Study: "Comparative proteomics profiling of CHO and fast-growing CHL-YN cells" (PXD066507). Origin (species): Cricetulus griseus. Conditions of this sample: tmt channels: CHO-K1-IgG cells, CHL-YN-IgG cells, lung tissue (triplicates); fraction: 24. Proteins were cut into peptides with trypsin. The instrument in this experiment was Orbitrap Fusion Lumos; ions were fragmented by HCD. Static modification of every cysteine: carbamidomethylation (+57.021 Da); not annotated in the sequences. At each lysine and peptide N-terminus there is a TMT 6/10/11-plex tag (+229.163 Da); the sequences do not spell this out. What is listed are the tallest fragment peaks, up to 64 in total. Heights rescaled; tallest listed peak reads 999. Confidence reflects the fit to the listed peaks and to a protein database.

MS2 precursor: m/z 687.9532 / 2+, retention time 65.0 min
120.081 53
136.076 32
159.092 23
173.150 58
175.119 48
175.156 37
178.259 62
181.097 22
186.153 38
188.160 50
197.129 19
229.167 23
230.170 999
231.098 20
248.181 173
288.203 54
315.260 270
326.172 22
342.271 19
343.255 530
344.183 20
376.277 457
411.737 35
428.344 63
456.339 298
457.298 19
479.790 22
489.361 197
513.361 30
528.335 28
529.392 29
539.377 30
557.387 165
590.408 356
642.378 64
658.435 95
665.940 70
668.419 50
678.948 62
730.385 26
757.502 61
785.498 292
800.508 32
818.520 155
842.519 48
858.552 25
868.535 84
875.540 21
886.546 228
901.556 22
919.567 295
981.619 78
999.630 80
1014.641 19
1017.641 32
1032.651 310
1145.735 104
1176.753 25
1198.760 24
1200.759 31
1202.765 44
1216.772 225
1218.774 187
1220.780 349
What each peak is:
y1 +K	376.277
y2 +L	489.361
y3 +T	590.408
y5 +EV	818.520
y6 +T	919.567
y7 +L	1032.651
b1 +L	343.255
b2 +L	456.339
b3 +T	557.387
b5 +EV	785.498
b6 +T	886.546
b7 +L	999.630
y5-H2O	800.508
y6-H2O	901.556
y7-H2O	1014.641
b3-H2O	539.377
b4-H2O	668.419
b6-H2O	868.535
b7-H2O	981.619
a1	315.260
a2	428.344
a3	529.392
a5	757.502
a6	858.552
parent-H2O 2+	678.948
int TE	231.098
int LTE-H2O	326.172
int LTE	344.183
intact tag	230.170
Proposed peptides:
  LLTEVTLK - 0.99
Mods: only the fixed ones
Elemental formula: C58[13C]8H117N11[15N]2O17
Monoisotopic mass: 1373.8899 Da
Mass error: +1.4 ppm
Backbone bonds with an ion: 6 of 7
Source protein: Phenylalanine--tRNA ligase alpha subunit (Farsa, G3HCX7)
Protein positions: 164-171
Organism: Cricetulus griseus
Neutral mass: 1373.892 Da